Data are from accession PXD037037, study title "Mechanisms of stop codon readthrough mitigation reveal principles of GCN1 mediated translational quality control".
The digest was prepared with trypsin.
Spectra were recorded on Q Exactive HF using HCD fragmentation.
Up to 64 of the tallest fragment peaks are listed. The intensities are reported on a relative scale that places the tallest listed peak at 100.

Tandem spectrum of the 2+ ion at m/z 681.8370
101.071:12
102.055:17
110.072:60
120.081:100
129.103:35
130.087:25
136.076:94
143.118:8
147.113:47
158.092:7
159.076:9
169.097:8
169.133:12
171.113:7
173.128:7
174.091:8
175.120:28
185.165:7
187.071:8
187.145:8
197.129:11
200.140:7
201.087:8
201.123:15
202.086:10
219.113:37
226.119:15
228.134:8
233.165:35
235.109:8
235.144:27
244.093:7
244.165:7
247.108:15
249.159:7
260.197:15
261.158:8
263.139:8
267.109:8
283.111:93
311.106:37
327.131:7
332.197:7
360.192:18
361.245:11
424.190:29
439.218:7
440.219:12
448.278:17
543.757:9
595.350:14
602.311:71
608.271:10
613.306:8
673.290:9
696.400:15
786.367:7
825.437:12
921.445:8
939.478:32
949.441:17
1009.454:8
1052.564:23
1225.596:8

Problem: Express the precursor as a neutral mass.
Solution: It comes to 1361.659 Da, via (m/z − 1.00728) × 2.

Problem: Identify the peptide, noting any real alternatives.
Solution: M[Oxidation]YLNETFSTLK, near certain

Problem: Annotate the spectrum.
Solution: 120.08 immonium F | 136.08 immonium Y | 283.11 a2 | 147.11 y1 | 311.11 b2 | 129.10 y1-H2O | 939.48 y8 | 424.19 b3 | 130.09 y1-NH3 | 1052.56 y9 | 360.19 b3-CH4SO | 448.28 y4 | 102.06 immonium E | 247.11 b2-CH4SO | 260.20 y2 | 696.40 y6 | 595.35 y5 | 825.44 y7 | 361.25 y3 | 228.13 int(LN) | 235.11 int(FS) | 244.09 int(NE) | 200.14 int(LN-CO)